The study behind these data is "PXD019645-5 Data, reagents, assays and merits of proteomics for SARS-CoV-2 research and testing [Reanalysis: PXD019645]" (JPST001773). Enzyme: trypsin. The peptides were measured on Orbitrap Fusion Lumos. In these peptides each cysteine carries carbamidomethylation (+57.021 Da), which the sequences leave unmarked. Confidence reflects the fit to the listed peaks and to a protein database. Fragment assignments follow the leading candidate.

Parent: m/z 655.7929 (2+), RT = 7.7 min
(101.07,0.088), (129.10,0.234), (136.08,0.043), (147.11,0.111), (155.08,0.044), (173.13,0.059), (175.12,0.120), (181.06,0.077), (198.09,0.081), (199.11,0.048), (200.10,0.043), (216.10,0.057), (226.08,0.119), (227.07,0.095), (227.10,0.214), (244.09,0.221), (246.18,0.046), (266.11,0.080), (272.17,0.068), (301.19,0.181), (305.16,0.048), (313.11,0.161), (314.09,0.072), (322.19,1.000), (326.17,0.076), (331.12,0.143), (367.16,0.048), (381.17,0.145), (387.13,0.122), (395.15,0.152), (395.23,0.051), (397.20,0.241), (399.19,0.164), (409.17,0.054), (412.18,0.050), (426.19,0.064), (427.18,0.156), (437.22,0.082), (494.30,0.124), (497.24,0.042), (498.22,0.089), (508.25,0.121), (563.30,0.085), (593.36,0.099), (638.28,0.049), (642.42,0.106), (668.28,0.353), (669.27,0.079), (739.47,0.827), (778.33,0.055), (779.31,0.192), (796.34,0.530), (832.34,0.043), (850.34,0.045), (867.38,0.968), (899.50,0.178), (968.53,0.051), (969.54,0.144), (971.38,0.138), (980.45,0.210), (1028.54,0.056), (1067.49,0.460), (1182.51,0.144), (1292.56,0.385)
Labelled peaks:
a(1) 101.07
y(1) 175.12
int AQ 200.10
a(2) 216.10
b(2)-H2O 226.08
b(2)-NH3 227.07
b(2) 244.09
y(2)-NH3 305.16
b(3)-H2O 313.11
b(3)-NH3 314.09
y(2) 322.19
b(3) 331.12
b(4)-H2O 426.19
b(4)-NH3 427.18
y(3) 437.22
b(5)-H2O 497.24
b(5)-NH3 498.22
y(4) 508.25
y(5) 668.28
y(6)-H2O 778.33
y(6)-NH3 779.31
y(6) 796.34
y(7)-NH3 850.34
y(7) 867.38
b(9)-H2O 971.38
y(8) 980.45
y(9) 1067.49
y(10) 1182.51
Best hit: QDSLAQCADFR (confident)
Formula: C53H83N17O20S
Error: -0.6 ppm
Observed mass: 1309.571 Da
Order not fixed by the main ion series: none